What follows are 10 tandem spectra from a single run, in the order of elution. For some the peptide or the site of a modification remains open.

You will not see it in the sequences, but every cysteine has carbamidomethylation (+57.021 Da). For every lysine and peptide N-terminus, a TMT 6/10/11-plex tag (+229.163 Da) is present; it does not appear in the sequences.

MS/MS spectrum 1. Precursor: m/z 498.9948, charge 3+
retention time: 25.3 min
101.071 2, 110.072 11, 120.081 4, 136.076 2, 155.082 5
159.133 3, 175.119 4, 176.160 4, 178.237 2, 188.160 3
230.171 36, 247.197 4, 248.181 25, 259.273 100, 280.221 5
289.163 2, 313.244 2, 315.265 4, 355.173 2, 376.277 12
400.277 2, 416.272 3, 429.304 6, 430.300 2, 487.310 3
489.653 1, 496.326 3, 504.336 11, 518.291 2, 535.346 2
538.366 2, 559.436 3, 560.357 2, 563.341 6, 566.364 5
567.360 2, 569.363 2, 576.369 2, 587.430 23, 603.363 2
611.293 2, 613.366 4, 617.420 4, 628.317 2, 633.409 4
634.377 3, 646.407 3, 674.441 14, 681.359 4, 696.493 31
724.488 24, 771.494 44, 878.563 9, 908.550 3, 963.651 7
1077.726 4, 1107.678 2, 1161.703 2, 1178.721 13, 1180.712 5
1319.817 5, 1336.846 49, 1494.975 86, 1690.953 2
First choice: KHPGIQK
How sure: 0.99
Molecular formula: C60[13C]12H122N15[15N]3O15
Residues the ladder does not order: none
Assigned peaks: p = 1494.975, y5 = 771.494, cleaved tag = 230.171, a2 = 696.493, b2 = 724.488, b1 = 587.430, y4 = 674.441, y1 = 376.277, Imm-H = 110.072, y2 = 504.336, b4 = 878.563, y3 = 617.420, a1 = 559.436, y6 = 908.550, b5^2+ = 496.326, y2-NH3 = 487.310, Imm-Q = 101.071, b6^2+ = 560.357

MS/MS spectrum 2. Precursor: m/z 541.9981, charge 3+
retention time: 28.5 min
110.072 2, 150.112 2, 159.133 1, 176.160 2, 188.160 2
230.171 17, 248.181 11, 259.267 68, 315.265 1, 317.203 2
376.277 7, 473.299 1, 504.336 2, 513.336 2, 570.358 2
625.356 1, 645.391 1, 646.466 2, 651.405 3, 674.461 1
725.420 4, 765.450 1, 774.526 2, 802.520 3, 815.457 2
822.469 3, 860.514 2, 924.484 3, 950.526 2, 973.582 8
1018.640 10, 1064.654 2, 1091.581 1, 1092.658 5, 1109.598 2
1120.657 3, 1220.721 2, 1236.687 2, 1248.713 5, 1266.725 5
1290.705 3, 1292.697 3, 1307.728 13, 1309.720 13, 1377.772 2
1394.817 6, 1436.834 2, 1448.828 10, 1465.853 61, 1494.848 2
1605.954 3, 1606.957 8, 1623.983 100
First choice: SKQGNFQK
How sure: 0.90
Molecular formula: C64[13C]12H125N16[15N]3O19
Residues the ladder does not order: none
Assigned peaks: p = 1623.983, cleaved tag = 230.171, b5 = 973.582, y1 = 376.277, b7 = 1248.713, a6 = 1092.658, y5 = 822.469, b6 = 1120.657, y3 = 651.405, b3 = 802.520, y2 = 504.336, y6 = 950.526, a3 = 774.526, a7 = 1220.721, a2 = 646.466, b1 = 317.203, b2 = 674.461, y4 = 765.450

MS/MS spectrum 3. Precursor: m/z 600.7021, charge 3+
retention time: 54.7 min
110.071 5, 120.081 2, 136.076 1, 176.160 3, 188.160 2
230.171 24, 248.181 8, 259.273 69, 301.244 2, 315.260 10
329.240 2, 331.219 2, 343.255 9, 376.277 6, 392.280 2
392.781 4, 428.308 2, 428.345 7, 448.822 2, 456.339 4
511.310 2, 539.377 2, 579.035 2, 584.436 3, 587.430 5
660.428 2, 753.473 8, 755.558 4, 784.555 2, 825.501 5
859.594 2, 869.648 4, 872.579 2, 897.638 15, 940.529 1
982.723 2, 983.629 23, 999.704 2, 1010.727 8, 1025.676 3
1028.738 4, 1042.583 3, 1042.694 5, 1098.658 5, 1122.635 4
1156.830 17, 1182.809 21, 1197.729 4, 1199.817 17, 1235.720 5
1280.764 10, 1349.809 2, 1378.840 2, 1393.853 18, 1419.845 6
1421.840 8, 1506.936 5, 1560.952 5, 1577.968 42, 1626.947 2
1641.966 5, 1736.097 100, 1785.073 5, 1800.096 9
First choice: IIM[Oxidation]VDSYKK
How sure: 0.85
Molecular formula: C74[13C]12H145N14[15N]3O21S
Residues the ladder does not order: S6-K8
Assigned peaks: cleaved tag = 230.171, y4 = 983.629, y8-CH4SO = 1393.853, y7-CH4SO = 1280.764, a1 = 315.260, p = 1800.096, b1 = 343.255, b5-CH4SO = 753.473, a2 = 428.345, y1 = 376.277, y5 = 1098.658, b2 = 456.339, y6 = 1197.729, b3-CH4SO = 539.377, Imm-Y = 136.076

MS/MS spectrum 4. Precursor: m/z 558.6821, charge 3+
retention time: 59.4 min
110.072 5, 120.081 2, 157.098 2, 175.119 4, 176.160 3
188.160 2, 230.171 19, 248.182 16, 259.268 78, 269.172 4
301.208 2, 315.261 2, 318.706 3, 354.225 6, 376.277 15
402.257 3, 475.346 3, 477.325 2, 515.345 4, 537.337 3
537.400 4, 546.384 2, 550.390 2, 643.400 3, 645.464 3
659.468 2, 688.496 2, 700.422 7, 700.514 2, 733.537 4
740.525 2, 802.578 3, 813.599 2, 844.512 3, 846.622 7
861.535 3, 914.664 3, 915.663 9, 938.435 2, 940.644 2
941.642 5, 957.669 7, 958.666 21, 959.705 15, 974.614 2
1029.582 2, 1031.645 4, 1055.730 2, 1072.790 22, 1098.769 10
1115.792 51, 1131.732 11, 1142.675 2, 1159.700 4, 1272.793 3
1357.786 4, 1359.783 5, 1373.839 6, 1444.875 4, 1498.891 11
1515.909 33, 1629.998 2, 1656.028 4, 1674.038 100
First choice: ATLQGLSELKR
How sure: 0.90
Molecular formula: C68[13C]8H134N18[15N]2O21
Residues the ladder does not order: S7-E8
Assigned peaks: p = 1674.038, cleaved tag = 230.171, b5 = 700.422, y10 = 1373.839, y8 = 1159.700, y1 = 175.119, b3 = 515.345, y7 = 1031.645, b2 = 402.257, y5-NH3 = 844.512, y3 = 645.464, y5 = 861.535, b4 = 643.400, y9 = 1272.793, b8 = 1029.582, b1 = 301.208, b9 = 1142.675

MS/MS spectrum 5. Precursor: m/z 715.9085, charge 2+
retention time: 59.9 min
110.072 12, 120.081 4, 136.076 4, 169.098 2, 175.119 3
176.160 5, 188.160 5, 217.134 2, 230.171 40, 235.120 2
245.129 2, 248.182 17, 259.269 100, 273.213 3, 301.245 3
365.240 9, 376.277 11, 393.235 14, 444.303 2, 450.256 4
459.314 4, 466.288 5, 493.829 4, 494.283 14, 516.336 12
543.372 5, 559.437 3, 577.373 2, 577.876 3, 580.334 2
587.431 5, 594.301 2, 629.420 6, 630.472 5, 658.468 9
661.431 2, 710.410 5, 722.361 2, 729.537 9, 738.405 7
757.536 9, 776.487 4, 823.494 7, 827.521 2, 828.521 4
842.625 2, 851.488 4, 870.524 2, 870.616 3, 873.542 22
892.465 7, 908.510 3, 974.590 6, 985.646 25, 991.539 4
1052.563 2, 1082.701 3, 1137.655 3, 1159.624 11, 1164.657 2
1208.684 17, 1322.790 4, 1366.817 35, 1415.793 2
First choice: YTPFIGM[Oxidation]K
How sure: 0.90
Molecular formula: C62[13C]8H109N11[15N]2O16S
Residues the ladder does not order: P3-F4
Assigned peaks: cleaved tag = 230.171, y6-CH4SO = 873.542, b2 = 494.283, b1 = 393.235, y3-CH4SO = 516.336, y1 = 376.277, a1 = 365.240, a5 = 823.494, b4 = 738.405, y7-CH4SO = 974.590, y4-CH4SO = 629.420, a4 = 710.410, a2 = 466.288, Imm-Y = 136.076, b5 = 851.488, y2-CH4SO = 459.314, y5-CH4SO = 776.487, Imm-F = 120.081, b6 = 908.510, y3 = 580.334

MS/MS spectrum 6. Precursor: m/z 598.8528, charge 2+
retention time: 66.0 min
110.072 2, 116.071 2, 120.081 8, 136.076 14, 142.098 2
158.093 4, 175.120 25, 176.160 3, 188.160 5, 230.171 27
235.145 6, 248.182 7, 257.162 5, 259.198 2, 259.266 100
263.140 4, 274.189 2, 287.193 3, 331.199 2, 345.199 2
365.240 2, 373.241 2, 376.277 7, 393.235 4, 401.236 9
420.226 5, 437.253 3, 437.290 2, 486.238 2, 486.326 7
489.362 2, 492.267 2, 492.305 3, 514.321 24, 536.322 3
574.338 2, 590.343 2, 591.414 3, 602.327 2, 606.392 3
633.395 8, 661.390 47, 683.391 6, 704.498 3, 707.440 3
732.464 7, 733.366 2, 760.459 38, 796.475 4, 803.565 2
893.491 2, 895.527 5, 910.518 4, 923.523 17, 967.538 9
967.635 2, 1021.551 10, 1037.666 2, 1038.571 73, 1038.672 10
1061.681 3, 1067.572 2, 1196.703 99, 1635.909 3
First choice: GNLFVYVR
How sure: 0.99
Molecular formula: C54[13C]4H90N13[15N]O13
Residues the ladder does not order: none
Assigned peaks: p = 1196.703, b4 = 661.390, b5 = 760.459, cleaved tag = 230.171, y1 = 175.120, b3 = 514.321, b6 = 923.523, Imm-Y = 136.076, b2 = 401.236, Imm-F = 120.081, a4 = 633.395, a3 = 486.326, a5 = 732.464, y5 = 683.391, a6 = 895.527, y2-NH3 = 257.162, y3-NH3 = 420.226, y6 = 796.475, y7 = 910.518, y1-NH3 = 158.093, y3 = 437.253, b1 = 287.193, y4 = 536.322, y2 = 274.189, y7-NH3 = 893.491, a1 = 259.198, a2 = 373.241, p-NH3^2+ = 590.343

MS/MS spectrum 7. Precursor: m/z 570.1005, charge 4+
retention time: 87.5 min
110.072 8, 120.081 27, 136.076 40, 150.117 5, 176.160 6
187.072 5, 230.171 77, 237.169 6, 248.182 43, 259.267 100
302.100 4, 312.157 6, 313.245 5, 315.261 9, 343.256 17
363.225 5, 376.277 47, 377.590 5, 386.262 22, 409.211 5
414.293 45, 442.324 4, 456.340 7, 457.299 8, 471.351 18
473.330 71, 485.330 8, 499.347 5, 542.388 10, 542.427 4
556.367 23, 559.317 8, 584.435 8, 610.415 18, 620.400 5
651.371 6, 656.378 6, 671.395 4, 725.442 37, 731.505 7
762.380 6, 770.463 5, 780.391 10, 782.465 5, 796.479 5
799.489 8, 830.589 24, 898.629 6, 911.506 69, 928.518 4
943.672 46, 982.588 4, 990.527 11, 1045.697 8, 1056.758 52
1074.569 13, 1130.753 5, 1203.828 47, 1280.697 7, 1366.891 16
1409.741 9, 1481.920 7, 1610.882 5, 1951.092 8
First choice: IAPVDADYFLIKPK
How sure: 0.99
Molecular formula: C101[13C]12H180N19[15N]3O26
Residues the ladder does not order: P3-V4
Assigned peaks: cleaved tag = 230.171, y2 = 473.330, b7 = 911.506, y5 = 1056.758, y1 = 376.277, y6 = 1203.828, y4 = 943.672, b2 = 414.293, Imm-Y = 136.076, b5 = 725.442, Imm-F = 120.081, y3 = 830.589, int(IK) = 471.351, b4 = 610.415, b1 = 343.256, y7 = 1366.891, b8 = 1074.569, a1 = 315.261, int(LIK) = 584.435, y8 = 1481.920, int(FLIK) = 731.505, y2^2+ = 237.169, int(PVD) = 312.157, b6 = 796.479, int(DA) = 187.072, int(DAD) = 302.100

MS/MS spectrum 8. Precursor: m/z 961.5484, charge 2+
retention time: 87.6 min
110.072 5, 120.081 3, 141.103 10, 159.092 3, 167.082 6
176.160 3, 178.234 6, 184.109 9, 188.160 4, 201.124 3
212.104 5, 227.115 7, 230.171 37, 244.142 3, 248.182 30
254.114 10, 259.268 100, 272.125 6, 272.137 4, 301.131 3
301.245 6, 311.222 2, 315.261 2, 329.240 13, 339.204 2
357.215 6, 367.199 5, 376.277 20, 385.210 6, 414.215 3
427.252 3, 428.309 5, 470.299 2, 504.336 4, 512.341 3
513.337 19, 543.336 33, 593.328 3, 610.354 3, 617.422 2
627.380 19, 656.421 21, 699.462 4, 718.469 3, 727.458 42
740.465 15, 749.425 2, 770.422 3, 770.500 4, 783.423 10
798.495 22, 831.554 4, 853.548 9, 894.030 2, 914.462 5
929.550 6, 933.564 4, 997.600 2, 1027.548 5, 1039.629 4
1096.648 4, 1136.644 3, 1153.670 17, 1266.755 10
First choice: M[Oxidation]NIQDMILTLQK
How sure: 0.65
Other candidates: MNIQDM[Oxidation]ILTLQK - 0.20
Too few site-determining ions to place the modification firmly.
Assigned peaks for the leading candidate: cleaved tag = 230.171, y1 = 376.277, b5-CH4SO = 783.423, p-CH4SO^2+ = 929.550, b7-CH4SO = 1027.548, b6-CH4SO = 914.462, y2 = 504.336, y5 = 831.554, y4 = 718.469, b2-CH4SO = 427.252, y3 = 617.422

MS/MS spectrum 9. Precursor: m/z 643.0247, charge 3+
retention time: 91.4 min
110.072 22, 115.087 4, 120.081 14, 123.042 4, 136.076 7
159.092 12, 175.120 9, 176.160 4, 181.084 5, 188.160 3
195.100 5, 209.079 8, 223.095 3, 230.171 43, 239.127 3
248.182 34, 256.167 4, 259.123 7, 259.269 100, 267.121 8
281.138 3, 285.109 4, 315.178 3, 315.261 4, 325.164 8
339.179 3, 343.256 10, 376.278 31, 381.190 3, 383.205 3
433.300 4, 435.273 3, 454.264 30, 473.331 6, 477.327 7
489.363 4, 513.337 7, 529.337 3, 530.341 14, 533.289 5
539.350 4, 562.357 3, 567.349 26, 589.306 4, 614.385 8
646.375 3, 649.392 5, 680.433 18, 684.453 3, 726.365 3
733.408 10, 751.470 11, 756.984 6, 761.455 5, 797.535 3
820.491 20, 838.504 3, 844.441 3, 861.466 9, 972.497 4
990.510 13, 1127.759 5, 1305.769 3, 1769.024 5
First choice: SHILASVEQSLMNLR
How sure: 0.99
Molecular formula: C80[13C]4H144N23[15N]O25S
Residues the ladder does not order: S1-H2, M12-L14
Assigned peaks: cleaved tag = 230.171, b2 = 454.264, b3 = 567.349, Imm-H = 110.072, b6-H2O = 820.491, b4 = 680.433, y8 = 990.510, b5 = 751.470, y6 = 733.408, y7 = 861.466, y1 = 175.120, y4 = 533.289, y8-H2O = 972.497, a3 = 539.350, y5 = 646.375, y7-NH3 = 844.441, int(HILA) = 435.273, y5-NH3^2+ = 315.178, b6 = 838.504

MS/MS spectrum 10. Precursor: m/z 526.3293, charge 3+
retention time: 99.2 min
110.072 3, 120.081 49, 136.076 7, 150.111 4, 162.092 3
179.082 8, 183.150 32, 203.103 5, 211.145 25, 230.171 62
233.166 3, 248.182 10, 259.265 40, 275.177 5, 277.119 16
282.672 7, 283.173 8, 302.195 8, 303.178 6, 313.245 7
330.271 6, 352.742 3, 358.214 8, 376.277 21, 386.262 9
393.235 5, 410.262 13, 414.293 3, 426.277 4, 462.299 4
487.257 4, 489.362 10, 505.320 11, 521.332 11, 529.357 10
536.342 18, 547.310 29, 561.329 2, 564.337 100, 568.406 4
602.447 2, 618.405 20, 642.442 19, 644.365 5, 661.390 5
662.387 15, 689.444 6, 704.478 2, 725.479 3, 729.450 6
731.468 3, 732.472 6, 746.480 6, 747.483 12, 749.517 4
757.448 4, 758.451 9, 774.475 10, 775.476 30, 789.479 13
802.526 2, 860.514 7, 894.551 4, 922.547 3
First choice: VSLLM[Oxidation]AVLEK
How sure: 0.90
Other candidates: AIM[Oxidation]TLLAELK - 0.05
The fragments do not clearly separate these candidates.
Molecular formula: C66[13C]8H131N13[15N]2O19S
Residues the ladder does not order: V1-L3
Assigned peaks for the leading candidate: cleaved tag = 230.171, y1 = 376.277, y3 = 618.405, b4 = 642.442, b5 = 789.479, y2 = 505.320, b3 = 529.357, b6 = 860.514, b5-CH4SO = 725.479

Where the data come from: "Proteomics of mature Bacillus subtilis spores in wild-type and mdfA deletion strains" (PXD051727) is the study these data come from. The sample under study is from Bacillus subtilis PY79. Sample conditions: strain: PY79; material: mature spores; extract: high pH reversed-phase peptide fraction; fraction: 7. Cleaved with trypsin. Spectra were acquired on Orbitrap Fusion.